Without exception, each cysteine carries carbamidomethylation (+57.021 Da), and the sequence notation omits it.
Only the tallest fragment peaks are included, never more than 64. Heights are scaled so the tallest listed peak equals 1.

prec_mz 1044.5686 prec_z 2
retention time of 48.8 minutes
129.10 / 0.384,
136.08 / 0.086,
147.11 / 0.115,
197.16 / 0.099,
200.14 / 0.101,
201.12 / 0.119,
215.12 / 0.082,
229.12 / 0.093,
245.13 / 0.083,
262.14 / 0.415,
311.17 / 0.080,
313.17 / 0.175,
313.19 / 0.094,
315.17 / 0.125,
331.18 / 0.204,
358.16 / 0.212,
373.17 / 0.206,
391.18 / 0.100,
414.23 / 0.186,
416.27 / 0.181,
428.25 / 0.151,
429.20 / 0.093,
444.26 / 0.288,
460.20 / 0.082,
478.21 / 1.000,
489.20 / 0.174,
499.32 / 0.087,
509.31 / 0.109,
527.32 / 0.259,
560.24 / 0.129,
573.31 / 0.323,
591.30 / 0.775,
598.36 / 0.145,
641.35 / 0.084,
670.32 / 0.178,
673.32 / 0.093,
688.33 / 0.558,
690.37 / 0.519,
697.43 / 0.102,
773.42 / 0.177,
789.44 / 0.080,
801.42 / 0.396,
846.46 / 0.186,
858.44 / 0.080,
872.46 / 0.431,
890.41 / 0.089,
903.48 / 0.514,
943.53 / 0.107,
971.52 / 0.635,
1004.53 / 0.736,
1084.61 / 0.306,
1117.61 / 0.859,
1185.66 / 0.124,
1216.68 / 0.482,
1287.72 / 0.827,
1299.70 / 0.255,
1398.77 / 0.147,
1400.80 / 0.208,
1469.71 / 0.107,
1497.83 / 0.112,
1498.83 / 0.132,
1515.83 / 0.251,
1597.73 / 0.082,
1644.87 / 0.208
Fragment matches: 147.11 y1 +K | 262.14 y2 +D | 391.18 y3 +E | 478.21 y4 +S | 591.30 y5 +I | 690.37 y6 +V | 789.44 y7 +V | 846.46 y8 +G | 903.48 y9 +G | 1004.53 y10 +T | 1117.61 y11 +L | 1216.68 y12 +V | 1287.72 y13 +A | 1400.80 y14 +I | 1515.83 y15 +D | 1644.87 y16 +E | 200.14 b2 +KA | 331.18 b3 +M | 444.26 b4 +L | 573.31 b5 +E | 688.33 b6 +D | 801.42 b7 +I | 872.46 b8 +A | 971.52 b9 +V | 1084.61 b10 +L | 1185.66 b11 +T | 1299.70 b13 +GG | 1398.77 b14 +V | 1497.83 b15 +V | 129.10 y1-H2O | 373.17 y3-H2O | 460.20 y4-H2O | 313.17 b3-H2O | 670.32 b6-H2O | 641.35 b13-H2O++ | 416.27 a4 | 773.42 a7 | 943.53 a9 | 201.12 internal-IS | 229.12 internal-DI | 245.13 internal-ML | 313.19 internal-GGVV | 315.17 internal-TGGV | 358.16 internal-LED | 429.20 internal-EDIA | 489.20 internal-MLED | 1498.83 b15 isotope
Possible sequences:
#1 KAMLEDIAVLTGGVVISEDK (0.99)
Modifications: none
Molecular formula: C91H158N22O31S
Precursor mass error: +2.0 ppm
Intensity explained: 88%
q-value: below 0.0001
Residues the ladder does not order: K1-A2

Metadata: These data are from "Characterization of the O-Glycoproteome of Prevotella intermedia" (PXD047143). The sample comes from Prevotella intermedia ATCC 25611 = DSM 20706. Sample conditions: strain: ATCC 25611. Enzymatic digestion was performed using trypsin. Instrument: Orbitrap Fusion Lumos.